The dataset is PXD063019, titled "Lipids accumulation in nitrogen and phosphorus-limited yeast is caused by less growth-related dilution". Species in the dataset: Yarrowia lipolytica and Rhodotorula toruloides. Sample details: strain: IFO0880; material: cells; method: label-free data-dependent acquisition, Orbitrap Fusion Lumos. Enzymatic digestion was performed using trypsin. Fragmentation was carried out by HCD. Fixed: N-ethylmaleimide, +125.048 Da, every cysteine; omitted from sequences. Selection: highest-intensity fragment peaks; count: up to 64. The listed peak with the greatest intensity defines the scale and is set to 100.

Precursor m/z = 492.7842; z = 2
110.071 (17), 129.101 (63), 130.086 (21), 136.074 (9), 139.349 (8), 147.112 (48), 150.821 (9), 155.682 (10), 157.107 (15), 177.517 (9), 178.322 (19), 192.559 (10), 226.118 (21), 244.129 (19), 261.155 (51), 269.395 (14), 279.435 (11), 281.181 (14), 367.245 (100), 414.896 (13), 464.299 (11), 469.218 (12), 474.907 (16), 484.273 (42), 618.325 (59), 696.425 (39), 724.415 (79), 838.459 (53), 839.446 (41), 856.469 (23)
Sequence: RPIPPYNK (99%)
Theoretical neutral mass: 983.5553 Da
Explained intensity: 71%
Labelled peaks: b3 = 367.245; b6 = 724.415; y1-H2O = 129.101; y5 = 618.325; b7 = 838.459; y2 = 261.155; y1 = 147.112; prec-NH3++ = 484.273; a6 = 696.425; y1-NH3 = 130.086; y2-NH3 = 244.129; b5++ = 281.181; b4 = 464.299; imm Y = 136.074